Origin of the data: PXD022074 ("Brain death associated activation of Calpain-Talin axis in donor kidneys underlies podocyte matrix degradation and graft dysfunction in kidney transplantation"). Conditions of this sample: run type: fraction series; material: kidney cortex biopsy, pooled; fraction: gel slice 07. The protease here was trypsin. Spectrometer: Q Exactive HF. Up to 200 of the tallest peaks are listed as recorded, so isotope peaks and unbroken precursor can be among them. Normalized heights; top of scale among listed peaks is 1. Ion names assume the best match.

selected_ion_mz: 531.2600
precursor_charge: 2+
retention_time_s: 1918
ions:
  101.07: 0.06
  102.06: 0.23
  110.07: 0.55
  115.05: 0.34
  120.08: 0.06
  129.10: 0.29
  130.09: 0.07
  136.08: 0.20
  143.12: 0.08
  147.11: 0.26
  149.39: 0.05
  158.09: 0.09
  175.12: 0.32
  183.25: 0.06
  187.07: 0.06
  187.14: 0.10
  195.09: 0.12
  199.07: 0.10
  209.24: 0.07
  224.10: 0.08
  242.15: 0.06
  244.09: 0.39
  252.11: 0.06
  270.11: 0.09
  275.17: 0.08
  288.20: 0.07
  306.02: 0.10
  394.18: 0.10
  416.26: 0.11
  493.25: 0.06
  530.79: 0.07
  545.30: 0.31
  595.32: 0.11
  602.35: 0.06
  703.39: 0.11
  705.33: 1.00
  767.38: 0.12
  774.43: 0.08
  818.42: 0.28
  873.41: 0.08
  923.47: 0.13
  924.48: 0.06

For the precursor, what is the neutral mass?
First m/z − 1.00728, then × 2: 1060.505 Da.

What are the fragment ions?
101.07 [immonium Q], 102.06 [immonium E], 115.05 [b2], 158.09 [y1-NH3], 175.12 [y1], 187.07 [int(GE)], 242.15 [int(QL)], 244.09 [b3], 288.20 [y2], 416.26 [y3], 545.30 [y4], 705.33 [y5], 818.42 [y6]

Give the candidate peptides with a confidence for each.
GGEIC(cam)EQLR
Probability correct: 90%

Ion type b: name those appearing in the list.
b2 and b3.